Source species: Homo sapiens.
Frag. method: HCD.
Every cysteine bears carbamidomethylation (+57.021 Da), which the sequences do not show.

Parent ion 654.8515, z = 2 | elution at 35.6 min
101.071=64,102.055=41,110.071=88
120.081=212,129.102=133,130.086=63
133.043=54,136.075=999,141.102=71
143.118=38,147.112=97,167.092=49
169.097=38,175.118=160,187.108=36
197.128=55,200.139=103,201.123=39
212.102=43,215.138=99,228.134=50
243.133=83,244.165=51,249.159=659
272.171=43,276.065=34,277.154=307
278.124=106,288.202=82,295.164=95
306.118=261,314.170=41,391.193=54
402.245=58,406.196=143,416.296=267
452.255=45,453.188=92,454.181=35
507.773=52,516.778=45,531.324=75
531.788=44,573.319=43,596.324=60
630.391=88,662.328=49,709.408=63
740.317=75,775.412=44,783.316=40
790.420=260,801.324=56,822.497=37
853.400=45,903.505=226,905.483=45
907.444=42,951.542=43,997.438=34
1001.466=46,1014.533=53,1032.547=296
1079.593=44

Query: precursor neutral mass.
The neutral mass is 1307.688 Da, from (m/z − 1.00728) × 2.

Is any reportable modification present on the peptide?
The answer is no.

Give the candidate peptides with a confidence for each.
YLELCVDLRK - 0.99

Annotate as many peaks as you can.
102.055 (imm. E); 129.102 (y1-H2O); 130.086 (y1-NH3); 133.043 (imm. C(cam)); 136.075 (imm. Y); 147.112 (y1); 215.138 (internal LE-CO); 243.133 (internal LE); 249.159 (a2); 277.154 (b2); 406.196 (b3); 416.296 (y3); 452.255 (y7++); 507.773 (y8-H2O++); 516.778 (y8++); 531.324 (y4); 573.319 (y9++); 630.391 (y5); 790.420 (y6); 903.505 (y7); 1014.533 (y8-H2O); 1032.547 (y8)

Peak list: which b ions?
b2 and b3.